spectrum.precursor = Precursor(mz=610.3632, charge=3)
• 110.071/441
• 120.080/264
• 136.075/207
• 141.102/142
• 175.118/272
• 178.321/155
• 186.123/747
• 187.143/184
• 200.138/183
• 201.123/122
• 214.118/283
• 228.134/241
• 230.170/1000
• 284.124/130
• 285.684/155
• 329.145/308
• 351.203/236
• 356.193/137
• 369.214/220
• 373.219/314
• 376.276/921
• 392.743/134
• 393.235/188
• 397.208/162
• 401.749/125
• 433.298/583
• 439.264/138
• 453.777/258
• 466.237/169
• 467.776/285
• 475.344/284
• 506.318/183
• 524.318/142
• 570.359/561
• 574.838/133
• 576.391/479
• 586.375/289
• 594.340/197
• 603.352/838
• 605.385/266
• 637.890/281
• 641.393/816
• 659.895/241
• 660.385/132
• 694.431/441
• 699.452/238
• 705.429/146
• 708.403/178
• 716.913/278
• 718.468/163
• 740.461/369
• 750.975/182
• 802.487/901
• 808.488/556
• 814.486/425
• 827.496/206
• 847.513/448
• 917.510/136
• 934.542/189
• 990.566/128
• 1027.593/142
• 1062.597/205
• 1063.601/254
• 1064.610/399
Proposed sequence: NVDILK(tmt)DPETVK(tmt) (99%)
Elemental formula: C76[13C]8H143N17[15N]2O25
Mass error: -1.9 ppm
Share of listed intensity explained: 39%
Protein: Exportin-1 (XPO1, O14980)
Neutral mass: 1828.068 Da
Residues the ladder does not order: N1-V2
Fragment assignments: 186.123 [a2], 214.118 [b2], 230.170 [intact tag], 329.145 [b3], 376.276 [y1], 392.743 [y5-H2O++], 393.235 [y5-NH3++], 401.749 [y5++], 475.344 [y2], 576.391 [y3], 586.375 [int(LK(tmt)D)], 637.890 [y7++], 694.431 [y8++], 705.429 [y4], 750.975 [y9++], 802.487 [y5], 808.488 [y10++], 917.510 [y6], 1027.593 [b7]

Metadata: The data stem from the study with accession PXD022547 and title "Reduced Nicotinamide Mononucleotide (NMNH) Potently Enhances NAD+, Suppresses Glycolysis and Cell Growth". Biological source: Homo sapiens. Experimental condition: material: cultured cells. Digested with trypsin. Data were collected with HCD fragmentation on Orbitrap Fusion Lumos.